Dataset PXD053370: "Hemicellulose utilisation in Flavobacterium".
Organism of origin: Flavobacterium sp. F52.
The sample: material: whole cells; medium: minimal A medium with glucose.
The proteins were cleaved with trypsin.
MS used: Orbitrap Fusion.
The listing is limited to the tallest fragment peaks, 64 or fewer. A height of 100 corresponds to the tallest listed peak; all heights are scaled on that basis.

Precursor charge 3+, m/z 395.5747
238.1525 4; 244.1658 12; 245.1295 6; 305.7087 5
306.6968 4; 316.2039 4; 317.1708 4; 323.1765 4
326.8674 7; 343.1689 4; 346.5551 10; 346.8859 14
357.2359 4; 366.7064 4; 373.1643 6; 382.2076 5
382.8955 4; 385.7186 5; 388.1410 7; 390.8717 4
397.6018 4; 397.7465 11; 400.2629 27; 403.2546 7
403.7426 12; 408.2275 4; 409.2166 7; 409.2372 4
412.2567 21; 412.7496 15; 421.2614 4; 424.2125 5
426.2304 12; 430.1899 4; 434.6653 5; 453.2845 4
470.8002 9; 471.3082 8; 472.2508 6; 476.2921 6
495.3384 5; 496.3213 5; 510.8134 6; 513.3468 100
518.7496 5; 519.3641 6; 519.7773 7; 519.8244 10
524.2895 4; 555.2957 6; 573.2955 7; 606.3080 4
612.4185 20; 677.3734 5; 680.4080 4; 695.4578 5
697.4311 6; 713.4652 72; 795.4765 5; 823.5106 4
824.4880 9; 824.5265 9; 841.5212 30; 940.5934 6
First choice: FPVQTVIRPK, probability 0.99
Calculated monoisotopic mass: 1183.7077 Da
Precursor mass error: -4.6 ppm
Share of listed intensity explained: 64%
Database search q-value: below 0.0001
Neutral mass: 1183.702 Da
Marked peaks:
y2+	244.1658
b2+	245.1295
a3+	316.2039
y9+++	346.5551
y6++	357.2359
y3+	400.2629
y7-H2O++	412.2567
y7-NH3++	412.7496
y7++	421.2614
int(PVQT)	426.2304
y8++	470.8002
b4+	472.2508
y4-H2O+	495.3384
y4-NH3+	496.3213
y9-NH3++	510.8134
y4+	513.3468
b5-H2O+	555.2957
b5+	573.2955
y5+	612.4185
y6-H2O+	695.4578
y6+	713.4652
y7-H2O+	823.5106
y7-NH3+	824.4880
y7+	841.5212
y8+	940.5934